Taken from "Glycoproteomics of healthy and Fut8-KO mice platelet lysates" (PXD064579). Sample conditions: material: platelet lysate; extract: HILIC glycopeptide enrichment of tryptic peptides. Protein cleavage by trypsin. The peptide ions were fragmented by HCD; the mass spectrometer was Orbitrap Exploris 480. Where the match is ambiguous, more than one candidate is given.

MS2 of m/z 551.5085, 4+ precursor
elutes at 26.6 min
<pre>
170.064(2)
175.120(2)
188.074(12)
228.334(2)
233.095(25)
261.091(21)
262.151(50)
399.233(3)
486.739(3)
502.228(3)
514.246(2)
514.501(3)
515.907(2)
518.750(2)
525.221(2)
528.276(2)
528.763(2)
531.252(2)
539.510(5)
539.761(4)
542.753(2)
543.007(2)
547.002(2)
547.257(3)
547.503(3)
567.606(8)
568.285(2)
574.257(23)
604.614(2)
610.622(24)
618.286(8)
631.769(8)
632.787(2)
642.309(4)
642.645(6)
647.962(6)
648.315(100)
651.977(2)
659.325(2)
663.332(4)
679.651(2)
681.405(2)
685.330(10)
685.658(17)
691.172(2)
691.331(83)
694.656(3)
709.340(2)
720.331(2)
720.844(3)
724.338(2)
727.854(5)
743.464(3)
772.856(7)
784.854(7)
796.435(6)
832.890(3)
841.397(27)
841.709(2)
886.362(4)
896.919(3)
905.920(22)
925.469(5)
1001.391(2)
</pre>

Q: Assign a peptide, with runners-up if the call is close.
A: MELERPGKDGGSRGDSPGDSR
Confidence: 99%

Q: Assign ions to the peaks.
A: 175.120 y1; 262.151 y2; 531.252 y5; 618.286 y6; 574.257 y12^2+; 631.769 y13^2+; 772.856 y16^2+; 567.606 y17^3+; 610.622 y18^3+; 648.315 y19^3+; 691.331 y20^3+; 518.750 y20^4+; 261.091 b2; 659.325 b5; 528.763 b9^2+; 647.962 b19^3+; 784.854 b15-NH3^2+; 233.095 a2; 547.002 p-H2O^4+; 547.257 p-NH3^4+; 399.233 LER internal; 528.276 ELER internal; 547.503 p-NH3^4+ iso1